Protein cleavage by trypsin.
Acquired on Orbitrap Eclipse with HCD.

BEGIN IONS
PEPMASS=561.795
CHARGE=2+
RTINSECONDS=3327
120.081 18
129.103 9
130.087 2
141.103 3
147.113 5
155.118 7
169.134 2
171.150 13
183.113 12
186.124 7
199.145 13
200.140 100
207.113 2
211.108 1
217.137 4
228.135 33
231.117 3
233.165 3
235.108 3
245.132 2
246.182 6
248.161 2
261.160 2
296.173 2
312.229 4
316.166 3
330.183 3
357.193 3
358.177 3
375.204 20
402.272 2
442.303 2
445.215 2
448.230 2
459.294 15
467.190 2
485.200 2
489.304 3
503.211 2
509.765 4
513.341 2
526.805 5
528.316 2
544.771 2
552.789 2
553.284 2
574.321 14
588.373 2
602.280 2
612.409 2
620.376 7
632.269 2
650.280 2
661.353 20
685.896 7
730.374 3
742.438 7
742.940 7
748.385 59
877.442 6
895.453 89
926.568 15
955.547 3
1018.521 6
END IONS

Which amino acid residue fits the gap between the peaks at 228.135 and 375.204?
With a residue mass of 147.068, phenylalanine (F) matches the gap of 147.069.

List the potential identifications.
NLFSSN[+0.9840]GGVVK [99%]

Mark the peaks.
120.081 imm. F
129.103 y1-H2O
130.087 y1-NH3
147.113 y1
171.150 internal VV-CO
199.145 internal VV
200.140 a2
207.113 internal FS-CO
211.108 b2-NH3
228.135 b2
233.165 internal LF-CO
235.108 internal FS
246.182 y2
261.160 internal LF
357.193 b3-H2O
358.177 b3-NH3
375.204 b3
402.272 y4
448.230 y9++
459.294 y5
552.789 precursor-H2O++
553.284 precursor-NH3++
574.321 y6
661.353 y7
730.374 y8-H2O
748.385 y8
877.442 y9-H2O
895.453 y9

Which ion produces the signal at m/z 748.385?
The ion y8 gives the peak at m/z 748.385; it corresponds to the last 8 residues (SSNGGVVK), charge 1+.